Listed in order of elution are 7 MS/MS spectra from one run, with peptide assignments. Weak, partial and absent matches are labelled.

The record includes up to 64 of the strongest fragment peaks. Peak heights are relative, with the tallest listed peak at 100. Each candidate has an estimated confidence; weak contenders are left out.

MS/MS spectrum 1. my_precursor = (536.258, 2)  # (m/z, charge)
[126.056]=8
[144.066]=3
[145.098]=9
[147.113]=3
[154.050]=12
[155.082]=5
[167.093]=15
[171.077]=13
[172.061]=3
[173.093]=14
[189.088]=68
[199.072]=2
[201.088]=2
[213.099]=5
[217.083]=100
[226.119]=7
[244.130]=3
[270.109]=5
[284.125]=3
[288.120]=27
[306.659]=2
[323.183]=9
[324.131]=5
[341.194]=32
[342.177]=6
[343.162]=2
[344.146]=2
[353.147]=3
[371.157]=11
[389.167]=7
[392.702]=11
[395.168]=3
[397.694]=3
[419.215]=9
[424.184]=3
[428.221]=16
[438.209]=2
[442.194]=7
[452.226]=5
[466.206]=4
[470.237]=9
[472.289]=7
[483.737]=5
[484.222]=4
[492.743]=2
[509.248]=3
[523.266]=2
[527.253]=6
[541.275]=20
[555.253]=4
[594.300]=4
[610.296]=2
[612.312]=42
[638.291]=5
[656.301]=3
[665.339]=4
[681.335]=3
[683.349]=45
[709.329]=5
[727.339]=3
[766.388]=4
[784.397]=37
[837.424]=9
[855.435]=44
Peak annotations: 145.098 int AT-CO; 147.113 y_1+; 155.082 int AT-H2O; 173.093 int AT; 189.088 a_2+; 199.072 b_2-H2O+; 201.088 int EA; 217.083 b_2+; 226.119 int ATA-H2O; 244.130 int ATA; 270.109 b_3-H2O+; 288.120 b_3+; 306.659 y_5++; 323.183 y_2-H2O+; 324.131 int EH(cam); 341.194 y_2+; 342.177 y_6++; 343.162 int AAAE; 371.157 b_4-H2O+; 389.167 b_4+; 392.702 y_7++; 395.168 int AEH(cam); 419.215 y_8-H2O++; 428.221 y_8++; 442.194 b_5-H2O+; 452.226 y_3-H2O+; 466.206 int AAEH(cam); 470.237 y_3+; 483.737 y_9-H2O++; 492.743 y_9++; 523.266 y_4-H2O+; 527.253 precursor-H2O++; 541.275 y_4+; 594.300 y_5-H2O+; 612.312 y_5+; 665.339 y_6-H2O+; 683.349 y_6+; 766.388 y_7-H2O+; 784.397 y_7+; 837.424 y_8-H2O+; 855.435 y_8+
Top hit: SEATAAAEH(cam)K (prob. 75%)

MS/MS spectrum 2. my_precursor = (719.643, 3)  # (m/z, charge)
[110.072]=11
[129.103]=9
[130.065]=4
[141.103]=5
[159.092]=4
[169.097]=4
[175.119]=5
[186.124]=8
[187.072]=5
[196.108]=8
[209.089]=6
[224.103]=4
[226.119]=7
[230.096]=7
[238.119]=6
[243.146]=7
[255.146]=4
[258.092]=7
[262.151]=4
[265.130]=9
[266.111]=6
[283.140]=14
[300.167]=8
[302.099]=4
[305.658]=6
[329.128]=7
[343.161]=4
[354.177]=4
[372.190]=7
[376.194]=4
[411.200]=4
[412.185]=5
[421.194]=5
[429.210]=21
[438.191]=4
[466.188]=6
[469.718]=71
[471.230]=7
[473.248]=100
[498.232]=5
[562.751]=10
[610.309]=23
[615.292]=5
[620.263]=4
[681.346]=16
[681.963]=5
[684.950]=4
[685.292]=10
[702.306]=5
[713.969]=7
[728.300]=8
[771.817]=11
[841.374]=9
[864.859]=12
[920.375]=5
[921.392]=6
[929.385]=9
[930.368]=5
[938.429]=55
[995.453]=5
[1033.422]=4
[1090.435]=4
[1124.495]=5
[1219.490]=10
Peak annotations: 110.072 H immonium; 159.092 W immonium; 175.119 y_1+; 187.072 int GE; 230.096 int PC(cam)-CO; 258.092 int PC(cam); 262.151 y_2+; 283.140 b_2-NH3+; 300.167 b_2+; 302.099 int EDG; 305.658 y_5++; 329.128 int PC(cam)A; 376.194 y_3+; 411.200 b_3-H2O+; 412.185 b_3-NH3+; 421.194 y_7++; 429.210 b_3+; 466.188 int PC(cam)AH; 469.718 y_8++; 473.248 y_4+; 562.751 y_10++; 610.309 y_5+; 615.292 b_4+; 620.263 y_11++; 681.346 y_6+; 685.292 b_5-NH3+; 713.969 precursor-NH3+++; 728.300 y_13++; 771.817 y_14++; 841.374 y_7+; 864.859 y_15++; 920.375 y_16-H2O++; 929.385 y_16++; 938.429 y_8+; 1033.422 b_8+; 1124.495 y_10+; 1219.490 b_10+
Top hit: NK(cam)EWSSEDGEPC(cam)AHPNSR (prob. 45%); alternatively (cam)-NKEWSSEDGEPC(cam)AHPNSR (prob. 30%)
The peaks do not settle the modification site.

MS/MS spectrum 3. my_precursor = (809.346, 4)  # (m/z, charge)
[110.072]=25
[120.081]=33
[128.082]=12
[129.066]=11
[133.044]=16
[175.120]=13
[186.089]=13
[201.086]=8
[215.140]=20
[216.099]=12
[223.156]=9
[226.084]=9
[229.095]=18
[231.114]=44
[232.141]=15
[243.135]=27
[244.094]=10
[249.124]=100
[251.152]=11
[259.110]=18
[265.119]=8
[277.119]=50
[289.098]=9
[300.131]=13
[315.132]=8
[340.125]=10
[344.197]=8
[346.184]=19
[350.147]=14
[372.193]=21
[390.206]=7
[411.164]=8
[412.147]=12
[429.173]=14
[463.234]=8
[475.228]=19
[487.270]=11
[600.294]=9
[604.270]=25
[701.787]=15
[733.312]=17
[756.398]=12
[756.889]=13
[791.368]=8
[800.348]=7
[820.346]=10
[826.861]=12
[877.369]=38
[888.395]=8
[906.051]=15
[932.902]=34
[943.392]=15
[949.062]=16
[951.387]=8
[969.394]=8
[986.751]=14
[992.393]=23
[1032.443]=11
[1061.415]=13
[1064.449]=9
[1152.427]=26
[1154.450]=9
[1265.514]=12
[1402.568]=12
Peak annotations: 110.072 H immonium; 120.081 F immonium; 133.044 C(cam) immonium; 175.120 y_1+; 186.089 int NA; 215.140 int LE-CO; 216.099 int EN-CO; 223.156 int HI-CO; 226.084 int EN-H2O; 229.095 int NN; 232.141 y_2+; 243.135 int LE; 244.094 int EN; 249.124 a_2+; 251.152 int HI; 259.110 b_2-H2O+; 265.119 int E(na)L; 277.119 b_2+; 289.098 int C(cam)Q; 300.131 int NNA; 346.184 y_3+; 350.147 int PDH; 372.193 b_3-H2O+; 390.206 b_3+; 429.173 int ENNA; 463.234 int PDHI; 475.228 y_4+; 600.294 int PDHIH; 604.270 y_5+; 701.787 y_12++; 733.312 y_6+; 820.346 y_7+; 826.861 y_14++; 877.369 y_8+; 906.051 y_23+++; 932.902 y_16++; 949.062 y_24+++; 951.387 b_8-H2O+; 969.394 b_8+; 986.751 y_25+++; 992.393 y_9+; 1152.427 y_10+; 1265.514 y_11+; 1402.568 y_12+
Top hit: EFLENNAELC(cam)QPDHIHIC(cam)DGSEEENGR with a sodium ion in place of a proton (+21.982 Da) (unlocalised) (prob. 90%)

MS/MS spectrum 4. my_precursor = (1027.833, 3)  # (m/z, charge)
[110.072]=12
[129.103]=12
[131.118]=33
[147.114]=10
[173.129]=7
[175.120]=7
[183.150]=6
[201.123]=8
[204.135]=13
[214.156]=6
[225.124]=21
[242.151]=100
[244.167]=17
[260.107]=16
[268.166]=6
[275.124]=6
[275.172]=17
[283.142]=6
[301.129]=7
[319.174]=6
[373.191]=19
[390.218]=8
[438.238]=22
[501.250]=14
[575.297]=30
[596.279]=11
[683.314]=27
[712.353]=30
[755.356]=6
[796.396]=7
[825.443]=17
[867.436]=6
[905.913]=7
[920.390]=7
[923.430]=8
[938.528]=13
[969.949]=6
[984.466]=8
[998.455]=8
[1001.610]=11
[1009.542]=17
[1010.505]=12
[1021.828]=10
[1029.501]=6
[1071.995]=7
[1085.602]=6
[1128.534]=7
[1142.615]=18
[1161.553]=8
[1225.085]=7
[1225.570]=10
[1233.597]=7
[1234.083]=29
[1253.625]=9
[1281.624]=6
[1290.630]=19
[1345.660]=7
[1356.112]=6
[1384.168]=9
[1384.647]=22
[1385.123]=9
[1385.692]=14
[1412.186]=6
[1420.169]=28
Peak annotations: 110.072 H immonium; 129.103 y_1-H2O+; 147.114 y_1+; 204.135 y_2+; 214.156 a_2+; 225.124 b_2-NH3+; 242.151 b_2+; 260.107 int QM; 275.172 y_3+; 301.129 int HY; 373.191 b_3+; 438.238 y_4+; 501.250 b_4+; 575.297 y_5+; 712.353 y_6+; 755.356 b_13++; 825.443 y_7+; 905.913 b_15++; 938.528 y_8+; 969.949 b_16++; 998.455 b_17++; 1021.828 precursor-NH3+++; 1071.995 b_18++; 1085.602 y_9+; 1128.534 b_19++; 1142.615 y_10+; 1161.553 b_10+; 1225.085 y_21-H2O++; 1225.570 y_21-NH3++; 1234.083 y_21++; 1253.625 y_11-NH3+; 1281.624 y_22-H2O++; 1290.630 y_22++; 1345.660 y_23-H2O++; 1385.692 y_12+; 1420.169 y_24++
Top hit: LQMQIGSHEHFNSWN(deam)QGFIIHHYAGK at M+1 (prob. 75%); alternatively LQMQIGSHEHFNSWNQ(deam)GFIIHHYAGK at M+1 (prob. 10%)

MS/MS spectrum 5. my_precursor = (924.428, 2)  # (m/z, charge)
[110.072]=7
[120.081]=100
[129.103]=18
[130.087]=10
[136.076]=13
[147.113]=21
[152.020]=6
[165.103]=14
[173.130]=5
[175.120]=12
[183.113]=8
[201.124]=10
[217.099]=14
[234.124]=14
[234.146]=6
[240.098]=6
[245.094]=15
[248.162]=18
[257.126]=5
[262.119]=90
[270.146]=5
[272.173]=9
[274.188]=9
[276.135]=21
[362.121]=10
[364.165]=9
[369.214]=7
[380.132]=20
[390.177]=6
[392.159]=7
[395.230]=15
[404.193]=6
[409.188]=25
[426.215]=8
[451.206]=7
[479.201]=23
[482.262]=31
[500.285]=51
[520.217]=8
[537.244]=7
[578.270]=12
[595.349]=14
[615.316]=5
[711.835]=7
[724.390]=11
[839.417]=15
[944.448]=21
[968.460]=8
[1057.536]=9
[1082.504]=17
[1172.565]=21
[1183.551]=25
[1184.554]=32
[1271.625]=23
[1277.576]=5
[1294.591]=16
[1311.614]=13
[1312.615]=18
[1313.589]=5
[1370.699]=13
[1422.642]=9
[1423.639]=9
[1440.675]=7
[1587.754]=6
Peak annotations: none
Top hit: unidentified

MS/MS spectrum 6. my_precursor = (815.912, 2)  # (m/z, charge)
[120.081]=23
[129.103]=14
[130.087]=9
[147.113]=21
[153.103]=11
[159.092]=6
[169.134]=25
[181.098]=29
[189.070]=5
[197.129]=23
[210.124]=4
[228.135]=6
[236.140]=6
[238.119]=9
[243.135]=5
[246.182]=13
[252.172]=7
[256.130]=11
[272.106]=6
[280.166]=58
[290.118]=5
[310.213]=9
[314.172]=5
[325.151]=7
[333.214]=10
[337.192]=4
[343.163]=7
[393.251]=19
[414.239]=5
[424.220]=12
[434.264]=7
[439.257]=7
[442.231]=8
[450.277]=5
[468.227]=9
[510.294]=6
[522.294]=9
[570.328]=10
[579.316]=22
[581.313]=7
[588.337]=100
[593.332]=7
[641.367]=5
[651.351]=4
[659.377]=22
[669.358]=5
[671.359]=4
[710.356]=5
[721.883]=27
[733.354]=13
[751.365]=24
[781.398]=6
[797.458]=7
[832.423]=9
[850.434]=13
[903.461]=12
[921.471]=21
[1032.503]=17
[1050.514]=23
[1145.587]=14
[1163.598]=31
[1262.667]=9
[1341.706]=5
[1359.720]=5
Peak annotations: none
Top hit: unknown

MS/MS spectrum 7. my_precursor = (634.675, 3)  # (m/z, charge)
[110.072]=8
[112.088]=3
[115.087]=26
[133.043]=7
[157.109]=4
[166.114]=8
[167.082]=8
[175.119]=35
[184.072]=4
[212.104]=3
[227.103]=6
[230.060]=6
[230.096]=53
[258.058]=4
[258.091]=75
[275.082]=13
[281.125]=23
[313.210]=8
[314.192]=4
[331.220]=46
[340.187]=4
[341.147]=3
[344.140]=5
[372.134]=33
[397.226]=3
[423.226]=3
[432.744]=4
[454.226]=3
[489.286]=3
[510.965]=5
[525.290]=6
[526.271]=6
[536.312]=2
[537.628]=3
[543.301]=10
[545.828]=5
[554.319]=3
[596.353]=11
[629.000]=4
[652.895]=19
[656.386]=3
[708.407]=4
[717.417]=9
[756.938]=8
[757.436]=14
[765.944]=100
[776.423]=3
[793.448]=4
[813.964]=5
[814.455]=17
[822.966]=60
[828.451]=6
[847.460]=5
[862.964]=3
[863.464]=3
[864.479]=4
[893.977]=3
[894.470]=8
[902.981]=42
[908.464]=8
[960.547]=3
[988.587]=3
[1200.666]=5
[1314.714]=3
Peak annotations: 110.072 H immonium; 112.088 R-NH3 immonium; 133.043 C(cam) immonium; 157.109 y_1-H2O+; 166.114 y_2++; 175.119 y_1+; 212.104 int NP; 227.103 int PE; 230.096 a_2+; 258.091 b_2+; 275.082 int C(cam)N; 313.210 y_2-H2O+; 314.192 y_2-NH3+; 331.220 y_2+; 340.187 int PEL; 341.147 int NPE; 344.140 a_3+; 372.134 b_3+; 397.226 y_6++; 432.744 y_7++; 489.286 y_8++; 510.965 y_13+++; 525.290 y_4-H2O+; 526.271 y_4-NH3+; 543.301 y_4+; 545.828 y_9++; 554.319 int PELTL; 596.353 y_10++; 629.000 precursor-NH3+++; 652.895 y_11++; 656.386 y_5+; 708.407 y_12-H2O++; 717.417 y_12++; 756.938 y_13-H2O++; 757.436 y_13-NH3++; 765.944 y_13++; 776.423 y_6-NH3+; 793.448 y_6+; 813.964 y_14-H2O++; 814.455 y_14-NH3++; 822.966 y_14++; 847.460 y_7-NH3+; 864.479 y_7+; 893.977 y_15-H2O++; 894.470 y_15-NH3++; 902.981 y_15++; 960.547 y_8-NH3+
Top hit: PC(cam)NPELTLIAHLPDRR (prob. 99%)
Elemental formula: C82H136N26O24S
Monoisotopic mass: 1900.9942 Da

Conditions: Organism of origin: Homo sapiens. Cleaved with trypsin. Recorded with HCD fragmentation (instrument: Q Exactive).